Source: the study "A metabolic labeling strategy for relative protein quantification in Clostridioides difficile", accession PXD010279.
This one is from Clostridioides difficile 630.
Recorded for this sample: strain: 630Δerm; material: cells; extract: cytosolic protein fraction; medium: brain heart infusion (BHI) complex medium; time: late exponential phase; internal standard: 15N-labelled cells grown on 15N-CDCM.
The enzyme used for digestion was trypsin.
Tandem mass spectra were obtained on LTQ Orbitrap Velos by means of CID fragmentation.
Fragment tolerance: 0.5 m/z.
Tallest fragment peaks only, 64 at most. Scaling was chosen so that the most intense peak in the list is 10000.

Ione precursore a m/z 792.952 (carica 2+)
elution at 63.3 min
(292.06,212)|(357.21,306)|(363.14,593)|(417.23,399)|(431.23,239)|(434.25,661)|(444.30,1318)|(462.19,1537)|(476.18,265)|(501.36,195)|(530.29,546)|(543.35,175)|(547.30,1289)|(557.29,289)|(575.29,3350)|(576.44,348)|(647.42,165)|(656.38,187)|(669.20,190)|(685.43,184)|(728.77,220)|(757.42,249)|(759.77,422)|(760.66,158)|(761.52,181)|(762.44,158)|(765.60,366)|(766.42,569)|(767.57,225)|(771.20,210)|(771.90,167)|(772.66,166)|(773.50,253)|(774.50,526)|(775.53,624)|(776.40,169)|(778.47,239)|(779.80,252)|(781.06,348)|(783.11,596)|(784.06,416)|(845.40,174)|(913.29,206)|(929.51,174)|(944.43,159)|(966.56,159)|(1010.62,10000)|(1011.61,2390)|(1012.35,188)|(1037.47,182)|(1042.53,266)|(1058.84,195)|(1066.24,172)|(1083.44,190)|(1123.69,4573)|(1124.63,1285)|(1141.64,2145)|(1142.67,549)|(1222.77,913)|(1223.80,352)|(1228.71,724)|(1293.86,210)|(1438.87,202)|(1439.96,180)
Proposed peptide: AGYAVLPEQLVSPIK
Probability correct: 0.99
Other contenders: none
Modified residues: none | Calculated monoisotopic mass: 1583.8923 Da | Backbone bonds with an ion: 9 of 14 | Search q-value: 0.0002 | Source protein: Pyridoxal phosphate-dependent transferase (CD630_25020, Q182I8) | Protein positions: 234-248 | Precursor neutral mass: 1583.889 Da
Peak identities: {"292.06": "b3", "357.21": "y3", "363.14": "b4", "434.25": "a5", "444.30": "y4", "462.19": "b5", "543.35": "y5", "547.30": "a6", "557.29": "b6-H2O", "575.29": "b6", "576.44": "b6 isotope", "757.42": "y14²⁺", "766.42": "y7-H2O", "773.50": "a8", "929.51": "b9", "1010.62": "y9", "1011.61": "y9 isotope", "1042.53": "b10", "1123.69": "y10", "1141.64": "b11", "1142.67": "b11 isotope", "1222.77": "y11", "1223.80": "y11 isotope", "1228.71": "b12", "1293.86": "y12"}